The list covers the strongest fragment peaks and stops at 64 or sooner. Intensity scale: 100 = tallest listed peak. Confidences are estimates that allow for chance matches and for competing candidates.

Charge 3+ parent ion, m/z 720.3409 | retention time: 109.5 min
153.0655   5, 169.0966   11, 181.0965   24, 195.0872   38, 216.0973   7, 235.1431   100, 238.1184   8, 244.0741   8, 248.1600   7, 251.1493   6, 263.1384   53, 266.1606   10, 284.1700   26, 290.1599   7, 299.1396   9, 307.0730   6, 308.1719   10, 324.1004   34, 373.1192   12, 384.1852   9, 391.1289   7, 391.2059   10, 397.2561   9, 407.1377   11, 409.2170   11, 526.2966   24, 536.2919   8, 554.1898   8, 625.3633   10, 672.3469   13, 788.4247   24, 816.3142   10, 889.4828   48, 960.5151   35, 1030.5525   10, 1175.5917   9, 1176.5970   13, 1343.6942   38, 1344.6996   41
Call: VYYC[Carbamidomethyl]TEPASQATYVELHK - 99%
Mods: carbamidomethylation on C4
Calculated monoisotopic mass: 2158.0041 Da
Mass error: -1.5 ppm
Bonds covered: 10 of 17
Observed mass: 2158.001 Da
Order taken from the database: V1-Y2, Y3-E6, P7-A8, S9-Q10, H17-K18
Peak assignments: 169.10: int. PA; 216.10: int. SQ; 235.14: a2; 251.15: int. LH; 263.14: b2; 266.16: y2-H2O; 284.17: y2; 324.10: int. YC[Carbamidomethyl]; 373.12: int. C[Carbamidomethyl]TE-H2O; 384.19: int. PASQ; 391.13: int. C[Carbamidomethyl]TE; 397.26: y3; 526.30: y4; 554.19: int. YC[Carbamidomethyl]TE; 625.36: y5; 672.35: y12²⁺; 788.42: y6; 816.31: b6; 889.48: y7; 960.52: y8; 1175.59: y10; 1176.60: y10 iso1; 1343.69: y12; 1344.70: y12 iso1

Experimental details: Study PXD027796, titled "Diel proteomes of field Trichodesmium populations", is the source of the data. The sample: organism: Trichodesmium; material: colonies of mixed morphology; setting: open ocean surface, subtropical Atlantic; extract: SDS protein extract, tryptic digest. Digestion of the proteins employed trypsin. The spectra were recorded on Q Exactive HF.